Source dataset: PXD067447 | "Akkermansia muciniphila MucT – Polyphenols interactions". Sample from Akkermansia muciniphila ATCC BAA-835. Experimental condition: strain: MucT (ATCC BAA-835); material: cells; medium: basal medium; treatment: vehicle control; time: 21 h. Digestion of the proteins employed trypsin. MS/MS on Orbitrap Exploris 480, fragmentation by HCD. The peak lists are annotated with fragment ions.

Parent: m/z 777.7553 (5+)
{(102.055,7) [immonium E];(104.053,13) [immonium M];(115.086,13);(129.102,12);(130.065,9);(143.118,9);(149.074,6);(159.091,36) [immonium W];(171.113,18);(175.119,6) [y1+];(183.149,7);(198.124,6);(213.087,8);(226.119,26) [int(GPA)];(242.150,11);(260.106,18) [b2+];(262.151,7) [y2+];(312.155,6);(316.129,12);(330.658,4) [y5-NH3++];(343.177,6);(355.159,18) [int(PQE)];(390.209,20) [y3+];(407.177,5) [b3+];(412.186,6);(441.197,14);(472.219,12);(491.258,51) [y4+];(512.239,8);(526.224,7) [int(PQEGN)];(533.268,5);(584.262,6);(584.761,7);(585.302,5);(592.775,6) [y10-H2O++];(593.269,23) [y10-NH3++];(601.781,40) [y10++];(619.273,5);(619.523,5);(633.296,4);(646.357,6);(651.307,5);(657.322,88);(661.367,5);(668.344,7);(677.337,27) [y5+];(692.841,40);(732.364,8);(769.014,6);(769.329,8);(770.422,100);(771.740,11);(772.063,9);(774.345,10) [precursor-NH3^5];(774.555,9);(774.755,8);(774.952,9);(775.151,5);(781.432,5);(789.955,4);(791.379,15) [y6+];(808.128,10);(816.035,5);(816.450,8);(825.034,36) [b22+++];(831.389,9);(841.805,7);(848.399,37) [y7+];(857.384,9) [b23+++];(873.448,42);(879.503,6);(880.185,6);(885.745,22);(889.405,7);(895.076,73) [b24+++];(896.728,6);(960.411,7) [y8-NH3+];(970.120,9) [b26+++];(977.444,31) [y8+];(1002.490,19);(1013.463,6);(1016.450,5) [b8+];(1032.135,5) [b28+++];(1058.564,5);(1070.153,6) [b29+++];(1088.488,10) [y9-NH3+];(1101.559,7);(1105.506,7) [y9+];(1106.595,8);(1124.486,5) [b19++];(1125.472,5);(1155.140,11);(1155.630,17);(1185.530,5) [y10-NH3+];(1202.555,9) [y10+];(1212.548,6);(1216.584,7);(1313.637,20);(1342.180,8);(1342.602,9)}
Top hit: MQFTHEIEQMCCVKKGCNHGPAPIPQEGNWTQSR [90%]
PTMs: none
Calculated monoisotopic mass: 3883.7473 Da
Order taken from the database: M1-Q2, T4-E8, Q9-H19, G20-A22
Another precursor seems to contribute: AVAPDVEPDGISWAK, charge 2, m/z 777.89; its peaks: b2+ 171.113, b3+ 242.150, y6+ 661.367, y8+ 873.448, y9+ 1002.490, y10+ 1101.559, y11+ 1216.584, y12+ 1313.637